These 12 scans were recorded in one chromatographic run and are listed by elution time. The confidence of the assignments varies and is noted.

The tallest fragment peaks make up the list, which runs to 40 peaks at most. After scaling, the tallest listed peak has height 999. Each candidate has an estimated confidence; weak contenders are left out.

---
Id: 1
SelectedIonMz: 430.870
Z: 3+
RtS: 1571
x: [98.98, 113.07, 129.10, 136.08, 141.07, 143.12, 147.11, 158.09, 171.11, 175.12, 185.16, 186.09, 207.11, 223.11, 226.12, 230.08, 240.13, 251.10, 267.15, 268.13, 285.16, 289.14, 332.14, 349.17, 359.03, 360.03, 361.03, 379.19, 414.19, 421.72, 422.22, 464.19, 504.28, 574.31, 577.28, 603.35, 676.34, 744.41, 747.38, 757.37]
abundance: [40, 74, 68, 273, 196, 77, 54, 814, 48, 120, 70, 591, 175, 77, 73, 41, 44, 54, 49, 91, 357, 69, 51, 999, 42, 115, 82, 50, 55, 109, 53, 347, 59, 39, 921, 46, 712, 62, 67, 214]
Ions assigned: y1 +R (175.12) | y3 +EC[+57.0215] (464.19) | y4 +I (577.28) | y4++ (289.14) | y1-NH3 (158.09)
Best candidate: NGQIDGQIEC[+57.0215]R isolated at M+1
Probability correct: 10%
Other candidates: AYN[+0.9840]DAQEHLTK (10%); AYNDAQ[+0.9840]EHLTK (5%); something unlisted (75%)
Measured neutral mass: 1289.588 Da (M+1 peak)

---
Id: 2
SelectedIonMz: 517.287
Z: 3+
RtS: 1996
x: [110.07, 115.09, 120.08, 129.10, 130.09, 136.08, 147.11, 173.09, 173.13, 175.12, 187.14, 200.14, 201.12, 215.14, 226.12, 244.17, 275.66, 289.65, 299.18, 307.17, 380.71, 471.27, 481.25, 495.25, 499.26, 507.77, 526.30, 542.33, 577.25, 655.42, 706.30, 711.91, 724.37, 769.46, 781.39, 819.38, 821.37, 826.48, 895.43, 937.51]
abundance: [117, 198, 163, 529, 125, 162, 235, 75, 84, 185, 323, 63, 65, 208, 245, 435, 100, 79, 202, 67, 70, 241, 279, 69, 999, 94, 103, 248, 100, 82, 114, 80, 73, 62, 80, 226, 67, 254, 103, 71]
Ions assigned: y1 +K (147.11) | y2 +P (244.17) | y5 +ANL (542.33) | y6 +I (655.42) | y7 +N (769.46) | y8 +G (826.48) | y10++ +PQ (526.30) | b3 +RAA (299.18) | b5 +P[+15.9949]S (499.26) | b7 +PQ (724.37) | b8 +G (781.39) | b9 +N (895.43) | y1-H2O (129.10) | y1-NH3 (130.09) | y9-NH3 (937.51) | b5-H2O (481.25) | b6-H2O++ (289.65) | a5 (471.27) | int. PQ (226.12)
Best candidate: RAAP[+15.9949]SPQGNIANLPK
Probability correct: 75%
Other candidates: something unlisted (25%)
Measured neutral mass: 1548.839 Da

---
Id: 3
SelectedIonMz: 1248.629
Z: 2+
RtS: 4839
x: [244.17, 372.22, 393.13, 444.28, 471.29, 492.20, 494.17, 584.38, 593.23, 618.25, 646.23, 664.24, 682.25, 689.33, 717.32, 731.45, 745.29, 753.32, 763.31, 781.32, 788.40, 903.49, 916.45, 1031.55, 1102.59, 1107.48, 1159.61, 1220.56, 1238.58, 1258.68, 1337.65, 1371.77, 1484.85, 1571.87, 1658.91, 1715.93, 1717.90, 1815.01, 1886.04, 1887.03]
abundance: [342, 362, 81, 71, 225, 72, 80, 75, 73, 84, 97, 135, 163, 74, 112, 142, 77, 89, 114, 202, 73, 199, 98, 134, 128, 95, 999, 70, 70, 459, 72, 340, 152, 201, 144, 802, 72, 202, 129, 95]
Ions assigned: y2 +PK (244.17) | y4 +GA (372.22) | y5 +V (471.29) | y6 +I (584.38) | y7 +F (731.45) | y9 +GD (903.49) | y10 +Q (1031.55) | y11 +A (1102.59) | y12 +G (1159.61) | y13 +V (1258.68) | y14 +L (1371.77) | y15 +L (1484.85) | y16 +S (1571.87) | y17 +S (1658.91) | y18 +G (1715.93) | y19 +V (1815.01) | y20 +A (1886.04) | b6 (682.25) | b7 +V (781.32) | b12 (1238.58) | b13 +V (1337.65) | b6-CH4SO (618.25) | b6-H2O (664.24) | b7-CH4SO (717.32) | b7-H2O (763.31) | b11-H2O (1107.48) | b12-H2O (1220.56) | a7 (753.32) | int. C[+71.0371]M[+15.9949]A (393.13) | int. TC[+71.0371]M[+15.9949]A (494.17)
Best candidate: TSTC[+71.0371]M[+15.9949]AVGSSLLVGAQGDFIVGAPK
Probability correct: 70%
Other candidates: something unlisted (30%)
Measured neutral mass: 2495.243 Da

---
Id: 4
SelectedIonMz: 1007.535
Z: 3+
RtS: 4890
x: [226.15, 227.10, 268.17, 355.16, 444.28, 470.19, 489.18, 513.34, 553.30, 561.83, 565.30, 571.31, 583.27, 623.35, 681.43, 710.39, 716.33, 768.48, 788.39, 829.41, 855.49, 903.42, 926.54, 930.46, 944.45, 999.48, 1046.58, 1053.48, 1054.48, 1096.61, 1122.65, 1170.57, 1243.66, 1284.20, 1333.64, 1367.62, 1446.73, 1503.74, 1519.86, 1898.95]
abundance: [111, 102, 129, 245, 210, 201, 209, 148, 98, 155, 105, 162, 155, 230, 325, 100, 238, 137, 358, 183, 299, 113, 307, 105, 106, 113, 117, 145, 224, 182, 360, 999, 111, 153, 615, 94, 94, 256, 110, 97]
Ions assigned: y5 (513.34) | y7 +PA (681.43) | y9 +SS (855.49) | y10 +A (926.54) | y12 +PV (1122.65) | y12++ (561.83) | y17 (1519.86) | y24++ (1096.61) | y27++ +DFI (1284.20) | b4 (355.16) | b7 +VDF (716.33) | b8 +I (829.41) | b9 +T (930.46) | b20 (1898.95) | b10-H2O (999.48) | int. PK (226.15) | int. PVA (268.17)
Best candidate: N[-17.0265]GSLVDFITSTASPKPAAASPVASSPAPVAVK
Probability correct: 35%
Other candidates: something unlisted (65%)
Measured neutral mass: 3019.583 Da

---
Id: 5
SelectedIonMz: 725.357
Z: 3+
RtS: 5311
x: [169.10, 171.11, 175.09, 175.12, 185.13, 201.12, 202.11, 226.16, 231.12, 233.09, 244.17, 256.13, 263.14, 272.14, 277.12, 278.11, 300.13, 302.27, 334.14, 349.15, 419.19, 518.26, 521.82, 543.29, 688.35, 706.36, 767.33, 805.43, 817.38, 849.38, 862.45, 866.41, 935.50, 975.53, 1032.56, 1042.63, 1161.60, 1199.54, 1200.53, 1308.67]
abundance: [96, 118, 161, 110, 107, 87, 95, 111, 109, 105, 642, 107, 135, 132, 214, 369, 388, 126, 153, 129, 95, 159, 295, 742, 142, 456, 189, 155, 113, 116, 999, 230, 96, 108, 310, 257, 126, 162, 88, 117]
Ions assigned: y2 +PK (244.17) | y4 +PW[+15.9949] (543.29) | y5 +Y (706.36) | y6 +V (805.43) | y7 +G (862.45) | y8 +I (975.53) | y9 +G (1032.56) | y10 +E (1161.60) | y11 +F (1308.67) | b2 +YN (278.11) | b3 +A (349.15) | b7 (767.33) | b8 +V (866.41) | b11 +FEG (1199.54) | y2-H2O (226.16) | b8-NH3 (849.38) | int. AP (169.10) | int. GI (171.11) | int. PAS (256.13) | int. YV (263.14) | int. PW[+15.9949]-CO (272.14) | int. FE (277.12) | int. PW[+15.9949] (300.13) | int. FEG (334.14) | int. PASYV (518.26)
Best candidate: YNAPASYVFEGIGVYPW[+15.9949]PK
Probability correct: 60%
Other candidates: YNAPASYVFEGIGVYP[+15.9949]WPK (15%); something unlisted (25%)
The fragments leave the site open.
Measured neutral mass: 2173.049 Da

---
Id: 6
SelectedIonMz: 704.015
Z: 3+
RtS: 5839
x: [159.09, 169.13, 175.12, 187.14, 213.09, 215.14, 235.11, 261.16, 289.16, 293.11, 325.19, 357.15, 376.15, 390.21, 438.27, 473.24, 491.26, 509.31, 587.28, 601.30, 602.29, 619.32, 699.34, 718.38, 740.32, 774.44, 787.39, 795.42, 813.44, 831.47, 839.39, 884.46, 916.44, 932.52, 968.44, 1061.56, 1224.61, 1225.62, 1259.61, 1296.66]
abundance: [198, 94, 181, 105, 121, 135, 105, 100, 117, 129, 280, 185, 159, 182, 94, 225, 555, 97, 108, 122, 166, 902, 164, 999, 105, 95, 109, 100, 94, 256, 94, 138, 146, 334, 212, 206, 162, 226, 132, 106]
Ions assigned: y2 +NK (261.16) | y4 +PD (473.24) | y5 +N (587.28) | y7 +TV (787.39) | y8 +E (916.44) | b6 (740.32) | b7 +V (839.39) | b8 +E (968.44)
Best candidate: C[+57.0215]PPE[+14.0157]ELVEILETVNPDNK
Probability correct: 20%
Other candidates: C[+57.0215]PPEE[+14.0157]LVEILETVNPDNK (20%); something unlisted (60%)
The fragments leave the site open.
Measured neutral mass: 2109.023 Da

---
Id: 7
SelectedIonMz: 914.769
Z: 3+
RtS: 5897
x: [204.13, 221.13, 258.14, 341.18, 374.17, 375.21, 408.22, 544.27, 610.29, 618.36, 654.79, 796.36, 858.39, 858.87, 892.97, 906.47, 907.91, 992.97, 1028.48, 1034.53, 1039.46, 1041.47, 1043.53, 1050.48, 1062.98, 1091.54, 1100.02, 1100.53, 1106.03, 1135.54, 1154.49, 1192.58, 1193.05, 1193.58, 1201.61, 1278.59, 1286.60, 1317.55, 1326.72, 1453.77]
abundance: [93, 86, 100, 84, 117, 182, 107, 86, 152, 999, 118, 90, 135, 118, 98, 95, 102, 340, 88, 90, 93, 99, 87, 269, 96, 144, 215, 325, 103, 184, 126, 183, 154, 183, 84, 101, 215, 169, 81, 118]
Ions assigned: y2 +GK (204.13) | y4 +GF (408.22) | y6 +PL (618.36) | y10 (1034.53) | y11 +G (1091.54) | y12 +T (1192.58) | y17++ (858.39) | y18++ +V (907.91) | y20++ +GL (992.97) | y21++ +D (1050.48) | y22++ +V (1100.02) | y23++ +A (1135.54) | y26++ +STN (1286.60) | b3 +AVS (258.14) | b6 +TNA (544.27) | y21-H2O++ (1041.47) | b4-H2O (341.18) | int. STNA (374.17) | y22++ iso1 (1100.53) | y12 iso1 (1193.58)
Best candidate: AVSTNAVDGLVGADIETGGPFDPLGFGK with a calcium ion in place of two protons (+37.947 Da) (unlocalised)
Probability correct: 90%
Measured neutral mass: 2741.285 Da

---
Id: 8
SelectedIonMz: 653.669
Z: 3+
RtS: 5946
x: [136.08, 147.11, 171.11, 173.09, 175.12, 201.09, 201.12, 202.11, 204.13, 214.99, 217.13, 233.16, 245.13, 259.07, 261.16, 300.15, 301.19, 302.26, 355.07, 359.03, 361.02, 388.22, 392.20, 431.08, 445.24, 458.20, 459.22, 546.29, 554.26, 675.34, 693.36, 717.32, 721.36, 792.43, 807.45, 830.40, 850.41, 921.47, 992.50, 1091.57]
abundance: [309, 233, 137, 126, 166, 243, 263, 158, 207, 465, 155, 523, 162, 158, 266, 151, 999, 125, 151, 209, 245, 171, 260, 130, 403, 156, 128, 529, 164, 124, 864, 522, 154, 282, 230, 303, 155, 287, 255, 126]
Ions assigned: y1 +K (147.11) | y2 +G (204.13) | y3 +P (301.19) | y4 +S (388.22) | y5 +G (445.24) | y6 +T (546.29) | y7 +F (693.36) | y8 +V (792.43) | y9 +E (921.47) | y10 +A (992.50) | y11 +V (1091.57) | b2 +FL (261.16) | b6 (721.36) | y7-H2O (675.34) | b4-H2O (459.22) | b7-H2O (850.41) | a2 (233.16) | int. VA (171.11) | int. AE-CO (173.09) | int. AE (201.09) | int. LS (201.12) | int. PF-CO (217.13) | int. PF (245.13) | int. VAE (300.15) | int. PFF (392.20)
Best candidate: FLSQ[+0.9840]PFFVAEVFTGSPGK
Probability correct: 95%
Matched intensity: 67%
Measured neutral mass: 1957.985 Da

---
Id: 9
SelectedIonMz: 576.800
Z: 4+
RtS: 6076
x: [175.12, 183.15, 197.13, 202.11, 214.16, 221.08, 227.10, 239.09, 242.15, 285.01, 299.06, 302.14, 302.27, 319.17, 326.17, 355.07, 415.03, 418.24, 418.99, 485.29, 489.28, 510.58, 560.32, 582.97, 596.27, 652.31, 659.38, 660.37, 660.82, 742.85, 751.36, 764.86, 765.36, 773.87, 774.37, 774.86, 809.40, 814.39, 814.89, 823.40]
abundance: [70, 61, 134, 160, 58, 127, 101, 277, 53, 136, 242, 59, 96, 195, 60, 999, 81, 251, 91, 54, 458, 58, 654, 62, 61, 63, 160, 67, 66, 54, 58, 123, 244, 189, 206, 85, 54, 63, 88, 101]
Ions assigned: y1 +R (175.12) | y3 +SG (319.17) | y4 +V (418.24) | y5 +A (489.28) | y6 +A (560.32) | y7 +V (659.38) | b2 +QL (242.15) | y3-NH3 (302.14) | a2 (214.16) | int. PEV (326.17)
Best candidate: QLDTTPATIEVLPEVVAAVSGR with a calcium ion in place of two protons (+37.947 Da); the site is not settled
Probability correct: 40%
Other candidates: something unlisted (60%)
Measured neutral mass: 2303.171 Da

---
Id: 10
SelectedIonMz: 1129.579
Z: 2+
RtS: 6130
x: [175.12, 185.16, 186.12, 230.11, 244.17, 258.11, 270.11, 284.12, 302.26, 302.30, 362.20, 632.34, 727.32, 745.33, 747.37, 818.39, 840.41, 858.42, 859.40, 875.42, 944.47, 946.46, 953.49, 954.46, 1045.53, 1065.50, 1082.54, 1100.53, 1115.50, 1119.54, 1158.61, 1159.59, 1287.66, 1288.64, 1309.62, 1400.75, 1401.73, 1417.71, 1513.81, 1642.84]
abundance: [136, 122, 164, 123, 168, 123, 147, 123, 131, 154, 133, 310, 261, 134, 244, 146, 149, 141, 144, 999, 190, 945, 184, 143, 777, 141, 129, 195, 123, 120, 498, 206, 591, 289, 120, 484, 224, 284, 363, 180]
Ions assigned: y4 (362.20) | y7 +AAQ (632.34) | y8 +D (747.37) | y9 +A (818.39) | y10 +G (875.42) | y11 +A (946.46) | y12 +V (1045.53) | y13 +I (1158.61) | y14 +E (1287.66) | y15 +L (1400.75) | y16 +L (1513.81) | y17 +E (1642.84) | b7 (745.33) | b8 +L (858.42) | b10 +LE (1100.53) | b3-H2O (270.11) | b7-H2O (727.32) | b8-H2O (840.41) | b9-H2O (953.49) | b9-NH3 (954.46) | b10-H2O (1082.54) | int. TQ (230.11) | int. QE (258.11)
Best candidate: Q[+0.9840]ASVTQELLEIVAGADAAQSGAK
Probability correct: 85%
Other candidates: QASVTQ[+0.9840]ELLEIVAGADAAQSGAK (10%)
The fragments leave the site open.
Matched intensity: 72%
Measured neutral mass: 2257.143 Da

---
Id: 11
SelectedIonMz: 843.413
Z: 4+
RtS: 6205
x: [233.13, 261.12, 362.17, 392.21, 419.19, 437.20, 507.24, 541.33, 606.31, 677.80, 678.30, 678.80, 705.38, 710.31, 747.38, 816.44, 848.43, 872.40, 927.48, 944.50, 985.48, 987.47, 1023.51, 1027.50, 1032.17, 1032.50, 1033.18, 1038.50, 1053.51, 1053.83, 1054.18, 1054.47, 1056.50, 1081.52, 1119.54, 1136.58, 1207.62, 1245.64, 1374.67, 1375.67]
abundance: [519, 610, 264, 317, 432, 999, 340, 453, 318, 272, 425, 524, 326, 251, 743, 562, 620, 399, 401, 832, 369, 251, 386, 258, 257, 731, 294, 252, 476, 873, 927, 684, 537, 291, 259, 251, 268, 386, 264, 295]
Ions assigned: y4 (392.21) | y5 +D (507.24) | y6 +V (606.31) | y7 +V (705.38) | y10 +TQM[+15.9949] (1081.52) | y29+++ (1053.51) | b18-NH3++ (985.48) | b25-NH3++ (1374.67)
Best candidate: VINDNFGIKEALM[+31.9898]TTVHAMTATQM[+15.9949]VVDGTSK
Probability correct: 15%
Other candidates: VINDNFGIKEALMTTVHAM[+31.9898]TATQM[+15.9949]VVDGTSK (15%); something unlisted (70%)
The fragments leave the site open.
Measured neutral mass: 3369.623 Da

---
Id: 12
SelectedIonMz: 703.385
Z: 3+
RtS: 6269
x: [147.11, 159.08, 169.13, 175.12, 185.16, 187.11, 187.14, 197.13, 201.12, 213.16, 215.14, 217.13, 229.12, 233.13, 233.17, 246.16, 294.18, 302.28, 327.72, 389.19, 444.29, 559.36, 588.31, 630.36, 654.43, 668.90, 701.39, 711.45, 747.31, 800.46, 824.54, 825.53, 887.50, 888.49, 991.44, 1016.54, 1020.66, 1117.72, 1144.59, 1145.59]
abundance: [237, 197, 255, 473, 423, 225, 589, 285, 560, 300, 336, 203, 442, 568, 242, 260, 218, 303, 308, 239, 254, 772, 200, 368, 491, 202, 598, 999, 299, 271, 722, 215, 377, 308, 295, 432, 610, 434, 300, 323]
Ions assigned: y1 +R (175.12) | y4 +VLG (444.29) | y6 +PL (654.43) | y6++ (327.72) | y7 +G (711.45) | y8 +L (824.54) | y10 +PV (1020.66) | y11 +P (1117.72) | y11++ (559.36) | b2 +LV (213.16) | b6 (747.31) | b8 +PF (991.44) | a2 (185.16) | int. PV-CO (169.13) | int. PV (197.13) | int. PPV (294.18)
Best candidate: LVGDW[+15.9949]C[+57.0215]PFPPVLGPLVLGR
Probability correct: 70%
Other candidates: something unlisted (30%)
Measured neutral mass: 2107.133 Da

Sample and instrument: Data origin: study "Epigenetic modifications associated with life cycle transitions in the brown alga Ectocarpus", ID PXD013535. The sample comes from Ectocarpus siliculosus. The study surveys histone post-translational modifications in the brown alga Ectocarpus by mass spectrometry of gel-purified histones. It combines this census with ChIP-seq and RNA-seq of sporophyte and gametophyte generations to relate histone marks to generation-biased gene expression. The deposited runs are identification runs. Sample details: strain: Ec32; material: histones from isolated nuclei; extract: acid-extracted histones, SDS-PAGE gel band, protease digest. The proteins had been digested by trypsin. Note that the data were acquired on Q Exactive HF-X with HCD fragmentation.